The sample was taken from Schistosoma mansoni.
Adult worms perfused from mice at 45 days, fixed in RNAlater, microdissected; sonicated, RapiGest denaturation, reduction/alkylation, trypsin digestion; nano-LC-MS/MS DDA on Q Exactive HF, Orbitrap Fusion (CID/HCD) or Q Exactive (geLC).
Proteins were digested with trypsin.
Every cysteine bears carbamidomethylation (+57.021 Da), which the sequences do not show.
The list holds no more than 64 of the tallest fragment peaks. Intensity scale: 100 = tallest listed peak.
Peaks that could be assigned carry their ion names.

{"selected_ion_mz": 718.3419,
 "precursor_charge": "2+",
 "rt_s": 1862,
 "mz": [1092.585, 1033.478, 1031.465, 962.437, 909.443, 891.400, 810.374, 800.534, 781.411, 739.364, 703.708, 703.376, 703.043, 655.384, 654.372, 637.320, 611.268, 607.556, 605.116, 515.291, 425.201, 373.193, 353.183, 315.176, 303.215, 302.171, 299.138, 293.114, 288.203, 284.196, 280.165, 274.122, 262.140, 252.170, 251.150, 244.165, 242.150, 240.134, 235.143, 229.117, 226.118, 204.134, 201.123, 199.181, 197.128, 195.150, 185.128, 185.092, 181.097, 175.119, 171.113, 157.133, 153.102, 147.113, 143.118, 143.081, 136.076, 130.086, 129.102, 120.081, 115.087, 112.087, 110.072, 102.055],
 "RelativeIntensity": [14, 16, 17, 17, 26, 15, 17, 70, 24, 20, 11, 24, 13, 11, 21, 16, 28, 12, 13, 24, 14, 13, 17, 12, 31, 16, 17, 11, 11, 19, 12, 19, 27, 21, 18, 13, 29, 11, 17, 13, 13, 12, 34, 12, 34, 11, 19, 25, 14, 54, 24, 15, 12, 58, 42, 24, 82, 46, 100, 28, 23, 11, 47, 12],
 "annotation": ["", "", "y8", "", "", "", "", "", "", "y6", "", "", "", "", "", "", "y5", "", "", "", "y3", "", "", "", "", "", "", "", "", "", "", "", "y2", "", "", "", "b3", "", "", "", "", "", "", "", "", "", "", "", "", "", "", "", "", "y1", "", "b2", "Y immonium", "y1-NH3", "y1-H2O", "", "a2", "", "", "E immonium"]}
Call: AAVYYEKGEYDK, near certain, 99%
Modifications: none
Theoretical neutral mass: 1434.6667 Da
Precursor mass error: +1.8 ppm
Intensity explained: 32%
Backbone bonds with an ion: 8 of 11
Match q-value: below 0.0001
From protein: Stress-induced-phosphoprotein 1 (G4VPU9)
Position in protein: 47-58
Taxon: Schistosoma mansoni
Measured neutral mass: 1434.669 Da
Order not shown by the fragments: Y5-E6, G8-E9